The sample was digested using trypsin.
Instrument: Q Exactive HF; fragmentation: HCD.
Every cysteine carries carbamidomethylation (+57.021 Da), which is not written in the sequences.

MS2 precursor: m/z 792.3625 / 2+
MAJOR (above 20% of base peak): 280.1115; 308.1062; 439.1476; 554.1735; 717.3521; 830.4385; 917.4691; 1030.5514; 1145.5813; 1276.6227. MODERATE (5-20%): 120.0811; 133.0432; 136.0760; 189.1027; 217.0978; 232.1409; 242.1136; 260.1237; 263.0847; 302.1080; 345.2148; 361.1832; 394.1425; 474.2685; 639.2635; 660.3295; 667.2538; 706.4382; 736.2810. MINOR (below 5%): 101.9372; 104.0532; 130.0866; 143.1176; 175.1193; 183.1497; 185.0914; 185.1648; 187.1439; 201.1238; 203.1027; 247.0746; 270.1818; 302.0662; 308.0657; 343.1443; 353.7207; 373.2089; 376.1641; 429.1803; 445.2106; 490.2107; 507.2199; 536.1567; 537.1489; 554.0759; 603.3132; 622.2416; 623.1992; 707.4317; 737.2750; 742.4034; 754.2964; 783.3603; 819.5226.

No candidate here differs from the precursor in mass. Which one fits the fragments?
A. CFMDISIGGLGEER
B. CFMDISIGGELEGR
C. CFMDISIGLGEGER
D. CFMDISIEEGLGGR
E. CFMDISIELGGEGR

Select B (CFMDISIGGELEGR).

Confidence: firm
Peak labels:
- Imm-M, 104.0532
- Imm-F, 120.0811
- a1, 133.0432
- y1, 175.1193
- int(IS), 201.1238
- y2, 232.1409
- int(MD), 247.0746
- a2, 280.1115
- b2, 308.1062
- y3, 361.1832
- int(FMD), 394.1425
- b3, 439.1476
- y4, 474.2685
- b4, 554.1735
- y5, 603.3132
- a5, 639.2635
- y6, 660.3295
- b5, 667.2538
- y7, 717.3521
- b6-H2O, 736.2810
- b6, 754.2964
- p-H2O++, 783.3603
- y8, 830.4385
- y9, 917.4691
- y10, 1030.5514
- y11, 1145.5813
- y12, 1276.6227